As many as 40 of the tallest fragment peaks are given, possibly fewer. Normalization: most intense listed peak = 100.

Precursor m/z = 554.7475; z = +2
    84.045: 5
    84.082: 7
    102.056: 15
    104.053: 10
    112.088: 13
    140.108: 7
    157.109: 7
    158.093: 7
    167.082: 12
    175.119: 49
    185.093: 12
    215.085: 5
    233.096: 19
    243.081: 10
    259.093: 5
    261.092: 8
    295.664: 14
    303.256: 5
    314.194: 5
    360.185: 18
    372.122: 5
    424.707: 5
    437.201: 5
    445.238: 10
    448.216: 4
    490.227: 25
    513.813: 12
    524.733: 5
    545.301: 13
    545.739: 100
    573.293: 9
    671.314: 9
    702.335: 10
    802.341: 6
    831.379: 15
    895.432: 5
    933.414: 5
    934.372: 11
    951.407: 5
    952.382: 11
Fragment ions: 175.12 y1 +R; 295.66 y4²⁺ +QMR; 360.19 y5²⁺ +E; 424.71 y6²⁺ +E; 490.23 y7²⁺ +M; 261.09 b2 +EM; 934.37 b7; 157.11 y1-H2O; 158.09 y1-NH3; 314.19 y2-NH3; 445.24 y3-NH3; 573.29 y4-NH3; 702.34 y5-NH3; 831.38 y6-NH3; 243.08 b2-H2O; 372.12 b3-H2O; 102.06 a1; 233.10 a2; 545.74 precursor-H2O²⁺; 259.09 internal-EE; 84.05 E-H2O immonium; 104.05 M immonium; 112.09 R-NH3 immonium
Proposed peptides: {"EMEEQMRR": 0.98}
Precursor mass error: +0.3 ppm | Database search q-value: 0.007 | From protein: Splicing factor, proline- and glutamine-rich (SFPQ, P23246) | Position in protein: 584-591 | Taxon: Homo sapiens | Measured neutral mass: 1107.480 Da | Residues whose order the peaks leave open: Q5-R7

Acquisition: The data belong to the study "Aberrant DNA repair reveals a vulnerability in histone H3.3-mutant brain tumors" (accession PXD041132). Species: Homo sapiens. Conditions of this sample: strain: U2OS; material: cells (histone gel bands from total extract). Digest: trypsin. Fragmentation by HCD; spectra measured on Q Exactive HF.